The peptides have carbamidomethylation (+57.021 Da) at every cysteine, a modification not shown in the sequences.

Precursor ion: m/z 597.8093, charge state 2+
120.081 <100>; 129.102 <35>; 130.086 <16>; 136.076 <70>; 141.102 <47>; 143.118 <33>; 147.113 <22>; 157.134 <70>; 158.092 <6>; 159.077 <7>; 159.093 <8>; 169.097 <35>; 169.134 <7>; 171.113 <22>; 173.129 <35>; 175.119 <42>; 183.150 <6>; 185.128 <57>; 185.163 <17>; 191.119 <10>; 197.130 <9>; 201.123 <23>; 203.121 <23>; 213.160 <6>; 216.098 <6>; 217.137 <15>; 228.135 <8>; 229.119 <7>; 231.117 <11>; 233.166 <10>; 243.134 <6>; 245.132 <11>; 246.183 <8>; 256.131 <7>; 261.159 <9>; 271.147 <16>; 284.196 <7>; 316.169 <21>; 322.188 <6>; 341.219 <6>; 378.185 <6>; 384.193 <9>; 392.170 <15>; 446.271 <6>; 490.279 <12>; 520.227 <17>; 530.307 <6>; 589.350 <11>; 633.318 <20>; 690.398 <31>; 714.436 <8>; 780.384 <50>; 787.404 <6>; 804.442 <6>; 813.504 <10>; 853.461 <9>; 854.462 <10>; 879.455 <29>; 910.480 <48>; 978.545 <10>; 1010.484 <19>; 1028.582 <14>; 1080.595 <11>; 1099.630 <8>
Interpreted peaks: {"175.119": "y1+", "392.170": "y3+", "520.227": "y4+", "633.318": "y5+", "780.384": "y6+", "879.455": "y7+", "1010.484": "y8+", "185.128": "b2+", "316.169": "b3+", "158.092": "y1-NH3+", "157.134": "a2+", "378.185": "int(MVF)", "120.081": "F immonium"}
Best candidate: ALMVFLQGCR, probability 0.99
Chemical formula: C52H87N15O13S2 | Cleavages seen: 7 of 9 | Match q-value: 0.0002 | Measured neutral mass: 1193.604 Da

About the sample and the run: Digest: trypsin. These are HCD spectra acquired on Q Exactive HF.